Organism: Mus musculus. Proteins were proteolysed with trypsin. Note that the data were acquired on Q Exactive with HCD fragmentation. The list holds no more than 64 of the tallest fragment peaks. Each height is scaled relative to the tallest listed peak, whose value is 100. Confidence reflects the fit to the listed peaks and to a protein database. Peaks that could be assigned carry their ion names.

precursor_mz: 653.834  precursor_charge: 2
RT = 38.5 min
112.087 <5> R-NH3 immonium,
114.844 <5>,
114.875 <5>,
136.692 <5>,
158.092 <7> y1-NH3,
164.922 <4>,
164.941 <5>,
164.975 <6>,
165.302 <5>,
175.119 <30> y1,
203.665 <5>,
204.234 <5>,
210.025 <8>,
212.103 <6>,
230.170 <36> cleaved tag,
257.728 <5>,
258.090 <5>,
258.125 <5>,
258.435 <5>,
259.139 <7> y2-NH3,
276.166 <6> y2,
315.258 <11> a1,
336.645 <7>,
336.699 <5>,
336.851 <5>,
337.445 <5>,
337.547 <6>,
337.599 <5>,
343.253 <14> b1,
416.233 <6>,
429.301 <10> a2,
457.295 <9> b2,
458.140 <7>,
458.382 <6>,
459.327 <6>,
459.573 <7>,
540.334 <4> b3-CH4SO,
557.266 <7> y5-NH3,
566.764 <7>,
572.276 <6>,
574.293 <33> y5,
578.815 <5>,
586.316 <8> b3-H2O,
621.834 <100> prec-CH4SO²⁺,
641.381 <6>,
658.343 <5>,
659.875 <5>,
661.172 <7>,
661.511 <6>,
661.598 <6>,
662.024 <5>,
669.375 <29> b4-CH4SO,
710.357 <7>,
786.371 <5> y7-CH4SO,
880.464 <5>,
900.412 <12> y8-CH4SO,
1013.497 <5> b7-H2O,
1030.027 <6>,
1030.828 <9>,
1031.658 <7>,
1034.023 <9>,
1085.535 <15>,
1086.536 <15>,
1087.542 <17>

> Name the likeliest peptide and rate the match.
* [TMT6plex]-LNM[Oxidation]EPNSTR - confident, 99%

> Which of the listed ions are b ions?
b1 and b2.

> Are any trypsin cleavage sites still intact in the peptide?
No missed cleavages.

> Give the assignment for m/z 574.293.
Peak at m/z 574.293, assigned y5: the last 5 residues (PNSTR), charge 1+.